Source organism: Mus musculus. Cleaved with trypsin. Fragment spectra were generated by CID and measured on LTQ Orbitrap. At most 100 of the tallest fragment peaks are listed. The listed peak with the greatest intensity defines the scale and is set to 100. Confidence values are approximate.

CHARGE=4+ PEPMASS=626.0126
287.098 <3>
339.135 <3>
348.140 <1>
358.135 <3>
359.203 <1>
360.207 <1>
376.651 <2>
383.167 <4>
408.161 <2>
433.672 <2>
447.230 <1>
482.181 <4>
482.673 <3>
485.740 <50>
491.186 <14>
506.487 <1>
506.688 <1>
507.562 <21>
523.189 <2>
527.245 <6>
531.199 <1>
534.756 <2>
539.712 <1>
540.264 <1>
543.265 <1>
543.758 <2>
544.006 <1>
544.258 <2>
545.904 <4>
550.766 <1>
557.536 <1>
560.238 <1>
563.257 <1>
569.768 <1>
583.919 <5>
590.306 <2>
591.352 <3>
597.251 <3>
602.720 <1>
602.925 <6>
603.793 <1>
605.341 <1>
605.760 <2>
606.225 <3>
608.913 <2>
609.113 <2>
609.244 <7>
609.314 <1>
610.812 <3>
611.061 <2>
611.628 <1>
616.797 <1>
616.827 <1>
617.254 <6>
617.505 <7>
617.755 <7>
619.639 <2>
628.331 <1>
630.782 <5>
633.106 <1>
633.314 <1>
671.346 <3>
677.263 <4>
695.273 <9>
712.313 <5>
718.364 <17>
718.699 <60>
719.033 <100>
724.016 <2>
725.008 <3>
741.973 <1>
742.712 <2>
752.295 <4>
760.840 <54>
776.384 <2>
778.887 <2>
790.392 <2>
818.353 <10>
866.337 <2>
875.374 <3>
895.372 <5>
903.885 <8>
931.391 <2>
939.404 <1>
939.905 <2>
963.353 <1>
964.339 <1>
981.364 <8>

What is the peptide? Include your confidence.
M[+15.9949]IM[+15.9949]DTAGNDPYC[+57.0215]FVEFHEHR [0.99]

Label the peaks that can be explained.
287.098 -> int(GND), 358.135 -> int(AGND), 408.161 -> b3, 507.562 -> y11^3, 523.189 -> b4, 545.904 -> y12^3, 550.766 -> y8^2, 560.238 -> b5-CH4SO, 583.919 -> y13^3, 602.925 -> y14^3, 606.225 -> b5-H2O, 630.782 -> y9^2, 677.263 -> b6-H2O, 695.273 -> b6, 712.313 -> y10^2, 752.295 -> b7, 760.840 -> y11^2, 818.353 -> y12^2, 866.337 -> b8, 875.374 -> y13^2, 895.372 -> y14-NH3^2, 903.885 -> y14^2, 939.404 -> y15^2, 939.905 -> y15^2 isotope, 963.353 -> b9-H2O, 964.339 -> b9-NH3, 981.364 -> b9

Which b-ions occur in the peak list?
b3, b4, b6, b7, b8 and b9.

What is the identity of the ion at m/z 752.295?
The signal at m/z 752.295 is annotated b7: the first 7 residues (MIMDTAG), charge 1+.

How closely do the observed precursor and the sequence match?
The m/z should be 626.0134 in theory, so the error is -1.3 ppm.